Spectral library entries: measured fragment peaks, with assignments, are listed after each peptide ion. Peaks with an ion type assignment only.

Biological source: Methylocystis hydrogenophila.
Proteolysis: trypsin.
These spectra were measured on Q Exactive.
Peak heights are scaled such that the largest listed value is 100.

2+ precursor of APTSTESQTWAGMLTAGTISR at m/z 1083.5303
* m/z: 169.097 relInt: 14 assignment: b(2)
* m/z: 175.119 relInt: 12 assignment: y(1)
* m/z: 199.107 relInt: 8 assignment: int PT
* m/z: 201.123 relInt: 14 assignment: int IS
* m/z: 262.151 relInt: 70 assignment: y(2)
* m/z: 270.145 relInt: 13 assignment: b(3)
* m/z: 339.167 relInt: 8 assignment: b(4)-H2O
* m/z: 357.178 relInt: 9 assignment: b(4)
* m/z: 375.235 relInt: 9 assignment: y(3)
* m/z: 440.215 relInt: 15 assignment: b(5)-H2O
* m/z: 458.226 relInt: 7 assignment: b(5)
* m/z: 516.229 relInt: 12 assignment: int PTSTE
* m/z: 533.304 relInt: 32 assignment: y(5)
* m/z: 569.256 relInt: 15 assignment: b(6)-H2O
* m/z: 587.266 relInt: 20 assignment: b(6)
* m/z: 604.342 relInt: 30 assignment: y(6)
* m/z: 656.289 relInt: 7 assignment: b(7)-H2O
* m/z: 674.298 relInt: 11 assignment: b(7)
* m/z: 705.389 relInt: 43 assignment: y(7)
* m/z: 784.347 relInt: 11 assignment: b(8)-H2O
* m/z: 802.355 relInt: 17 assignment: b(8)
* m/z: 818.474 relInt: 35 assignment: y(8)
* m/z: 885.391 relInt: 15 assignment: b(9)-H2O
* m/z: 903.404 relInt: 13 assignment: b(9)
* m/z: 949.515 relInt: 16 assignment: y(9)
* m/z: 1006.535 relInt: 100 assignment: y(10)
* m/z: 1048.010 relInt: 7 assignment: y(20)^2+
* m/z: 1071.475 relInt: 10 assignment: b(10)-H2O
* m/z: 1074.524 relInt: 14 assignment: precursor-H2O^2+
* m/z: 1077.571 relInt: 96 assignment: y(11)
* m/z: 1089.485 relInt: 8 assignment: b(10)
* m/z: 1160.526 relInt: 8 assignment: b(11)
* m/z: 1263.651 relInt: 77 assignment: y(12)
* m/z: 1364.699 relInt: 78 assignment: y(13)
* m/z: 1492.756 relInt: 29 assignment: y(14)
* m/z: 1579.791 relInt: 58 assignment: y(15)
* m/z: 1708.831 relInt: 24 assignment: y(16)
* m/z: 1809.882 relInt: 17 assignment: y(17)
* m/z: 1896.911 relInt: 10 assignment: y(18)
* m/z: 1997.967 relInt: 11 assignment: y(19)
Assignment confidence: 0.99

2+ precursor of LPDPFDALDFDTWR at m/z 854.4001
* m/z: 120.081 relInt: 28 assignment: imm(F)
* m/z: 159.092 relInt: 9 assignment: imm(W)
* m/z: 175.119 relInt: 28 assignment: y(1)
* m/z: 183.149 relInt: 31 assignment: a(2)
* m/z: 185.093 relInt: 17 assignment: int PD-CO
* m/z: 211.144 relInt: 23 assignment: b(2)
* m/z: 213.087 relInt: 73 assignment: int PD
* m/z: 229.119 relInt: 8 assignment: int LD
* m/z: 326.171 relInt: 45 assignment: b(3)
* m/z: 360.156 relInt: 31 assignment: int DPF
* m/z: 431.193 relInt: 14 assignment: int PFDA
* m/z: 462.245 relInt: 30 assignment: y(3)
* m/z: 544.274 relInt: 9 assignment: int PFDAL
* m/z: 572.238 relInt: 8 assignment: int PDPFD
* m/z: 577.276 relInt: 9 assignment: y(4)
* m/z: 685.321 relInt: 13 assignment: b(6)
* m/z: 691.823 relInt: 75 assignment: y(11)^2+
* m/z: 724.340 relInt: 42 assignment: y(5)
* m/z: 749.333 relInt: 8 assignment: y(12)^2+
* m/z: 797.861 relInt: 29 assignment: y(13)^2+
* m/z: 839.369 relInt: 49 assignment: y(6)
* m/z: 952.451 relInt: 40 assignment: y(7)
* m/z: 1023.489 relInt: 61 assignment: y(8)
* m/z: 1138.521 relInt: 71 assignment: y(9)
* m/z: 1285.586 relInt: 34 assignment: y(10)
* m/z: 1382.638 relInt: 100 assignment: y(11)
* m/z: 1497.672 relInt: 43 assignment: y(12)
Assignment confidence: 0.99

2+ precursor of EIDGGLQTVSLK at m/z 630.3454
* m/z: 88.040 relInt: 4 assignment: imm(D)
* m/z: 102.055 relInt: 5 assignment: a(1)
* m/z: 129.102 relInt: 7 assignment: y(1)-H2O
* m/z: 130.086 relInt: 7 assignment: y(1)-NH3
* m/z: 143.118 relInt: 4 assignment: int GL-CO
* m/z: 147.113 relInt: 15 assignment: y(1)
* m/z: 171.112 relInt: 2 assignment: int GL
* m/z: 173.056 relInt: 4 assignment: int DG
* m/z: 173.128 relInt: 3 assignment: int TV-CO
* m/z: 201.124 relInt: 4 assignment: int TV
* m/z: 215.139 relInt: 100 assignment: a(2)
* m/z: 225.123 relInt: 22 assignment: b(2)-H2O
* m/z: 228.134 relInt: 4 assignment: int GGL
* m/z: 229.119 relInt: 3 assignment: int ID
* m/z: 230.077 relInt: 10 assignment: int DGG
* m/z: 230.114 relInt: 2 assignment: int QT
* m/z: 242.150 relInt: 3 assignment: int LQ
* m/z: 243.134 relInt: 11 assignment: b(2)
* m/z: 260.197 relInt: 7 assignment: y(2)
* m/z: 340.151 relInt: 11 assignment: b(3)-H2O
* m/z: 343.160 relInt: 4 assignment: int IDGG
* m/z: 347.229 relInt: 31 assignment: y(3)
* m/z: 397.172 relInt: 10 assignment: b(4)-H2O
* m/z: 446.297 relInt: 10 assignment: y(4)
* m/z: 454.193 relInt: 22 assignment: b(5)-H2O
* m/z: 472.204 relInt: 2 assignment: b(5)
* m/z: 547.345 relInt: 23 assignment: y(5)
* m/z: 567.278 relInt: 3 assignment: b(6)-H2O
* m/z: 657.397 relInt: 5 assignment: y(6)-H2O
* m/z: 658.381 relInt: 11 assignment: y(6)-NH3
* m/z: 675.403 relInt: 30 assignment: y(6)
* m/z: 788.489 relInt: 11 assignment: y(7)
* m/z: 845.509 relInt: 15 assignment: y(8)
* m/z: 902.530 relInt: 27 assignment: y(9)
* m/z: 999.546 relInt: 4 assignment: y(10)-H2O
* m/z: 1017.557 relInt: 62 assignment: y(10)
Assignment confidence: 0.99

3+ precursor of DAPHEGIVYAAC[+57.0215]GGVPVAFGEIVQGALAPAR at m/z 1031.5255
* m/z: 268.166 relInt: 24 assignment: int PVA
* m/z: 275.081 relInt: 13 assignment: int C[+57.0215]GG
* m/z: 300.156 relInt: 4 assignment: int EGI
* m/z: 343.209 relInt: 44 assignment: y(3)
* m/z: 414.246 relInt: 35 assignment: y(4)
* m/z: 527.254 relInt: 8 assignment: b(10)^2+
* m/z: 527.333 relInt: 12 assignment: y(5)
* m/z: 598.371 relInt: 8 assignment: y(6)
* m/z: 601.295 relInt: 16 assignment: int PVAFGE
* m/z: 642.789 relInt: 4 assignment: b(12)^2+
* m/z: 655.389 relInt: 37 assignment: y(7)
* m/z: 692.337 relInt: 7 assignment: a(7)
* m/z: 699.811 relInt: 13 assignment: b(14)^2+
* m/z: 720.329 relInt: 14 assignment: b(7)
* m/z: 749.348 relInt: 6 assignment: b(15)^2+
* m/z: 783.448 relInt: 37 assignment: y(8)
* m/z: 798.453 relInt: 20 assignment: y(16)^2+
* m/z: 819.402 relInt: 22 assignment: b(8)
* m/z: 882.517 relInt: 36 assignment: y(9)
* m/z: 882.921 relInt: 5 assignment: b(18)^2+
* m/z: 982.468 relInt: 16 assignment: b(9)
* m/z: 995.607 relInt: 18 assignment: y(10)
* m/z: 1053.502 relInt: 22 assignment: b(10)
* m/z: 1181.665 relInt: 41 assignment: y(12)
* m/z: 1284.581 relInt: 7 assignment: b(12)
* m/z: 1328.737 relInt: 29 assignment: y(13)
* m/z: 1398.618 relInt: 25 assignment: b(14)
* m/z: 1497.681 relInt: 66 assignment: b(15)
* m/z: 1595.893 relInt: 100 assignment: y(16)
* m/z: 1693.810 relInt: 7 assignment: b(17)
* m/z: 1764.836 relInt: 4 assignment: b(18)
Assignment confidence: 0.99